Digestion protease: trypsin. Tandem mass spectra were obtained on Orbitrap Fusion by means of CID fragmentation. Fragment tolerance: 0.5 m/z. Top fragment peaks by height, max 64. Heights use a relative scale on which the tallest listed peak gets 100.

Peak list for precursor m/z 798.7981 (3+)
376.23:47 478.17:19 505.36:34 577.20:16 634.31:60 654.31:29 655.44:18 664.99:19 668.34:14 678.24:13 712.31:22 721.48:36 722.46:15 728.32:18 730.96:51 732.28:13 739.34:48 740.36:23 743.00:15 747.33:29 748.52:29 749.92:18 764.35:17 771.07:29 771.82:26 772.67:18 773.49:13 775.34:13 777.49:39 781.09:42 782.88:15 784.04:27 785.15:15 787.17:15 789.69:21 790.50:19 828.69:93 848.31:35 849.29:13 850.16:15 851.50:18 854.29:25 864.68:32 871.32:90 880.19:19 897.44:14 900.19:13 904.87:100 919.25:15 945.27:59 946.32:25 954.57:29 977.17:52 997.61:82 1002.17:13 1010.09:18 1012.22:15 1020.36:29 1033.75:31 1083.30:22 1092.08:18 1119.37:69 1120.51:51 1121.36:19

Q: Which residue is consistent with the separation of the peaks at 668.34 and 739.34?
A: The residue mass of alanine (A) is 71.04, which matches the gap of 71.00.

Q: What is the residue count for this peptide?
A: Residue count: 15.

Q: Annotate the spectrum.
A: {"376.23": "y1", "505.36": "y2", "577.20": "y8^2+", "654.31": "b4", "664.99": "b8^2+", "668.34": "y3", "721.48": "b9^2+", "739.34": "y4", "740.36": "y4 13C", "771.07": "b10^2+", "828.69": "b11^2+", "854.29": "y5", "871.32": "y11^2+", "945.27": "b13^2+", "977.17": "y13^2+", "1010.09": "b14^2+", "1033.75": "y14^2+"}

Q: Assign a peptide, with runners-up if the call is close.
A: [TMT6plex]-VLPDK[TMT6plex]ETSLVDAYEK[TMT6plex] (99%)

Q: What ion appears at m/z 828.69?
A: m/z 828.69 corresponds to b11^2+, i.e. the first 11 residues (VLPDKETSLVD), charge 2+.